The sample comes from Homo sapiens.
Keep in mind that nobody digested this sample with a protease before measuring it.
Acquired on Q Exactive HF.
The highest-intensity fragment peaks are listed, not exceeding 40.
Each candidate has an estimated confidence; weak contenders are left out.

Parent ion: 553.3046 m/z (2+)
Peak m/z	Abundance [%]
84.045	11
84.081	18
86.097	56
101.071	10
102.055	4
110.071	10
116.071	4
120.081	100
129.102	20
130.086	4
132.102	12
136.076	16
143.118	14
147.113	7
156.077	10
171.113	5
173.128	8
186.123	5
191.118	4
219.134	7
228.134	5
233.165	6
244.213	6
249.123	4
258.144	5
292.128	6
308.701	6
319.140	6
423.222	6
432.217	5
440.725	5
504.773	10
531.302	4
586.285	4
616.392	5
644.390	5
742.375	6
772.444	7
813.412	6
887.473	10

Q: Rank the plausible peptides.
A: {"FLRNLQDSI": "99%"}

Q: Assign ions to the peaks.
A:
y1	132.10
y2	219.13
b4	531.30
b5	644.39
b6	772.44
b7	887.47
a2	233.17
a5	616.39
internal-NL	228.13
Q-NH3 immonium	84.05
L/I immonium	86.10
Q immonium	101.07
F immonium	120.08

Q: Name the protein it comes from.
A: Microtubule-actin cross-linking factor 1, isoforms 1/2/3/4/5 (MACF1, Q9UPN3), residues 801 to 809.

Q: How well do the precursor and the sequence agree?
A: The calculated m/z is 553.3037, so the error is +1.7 ppm.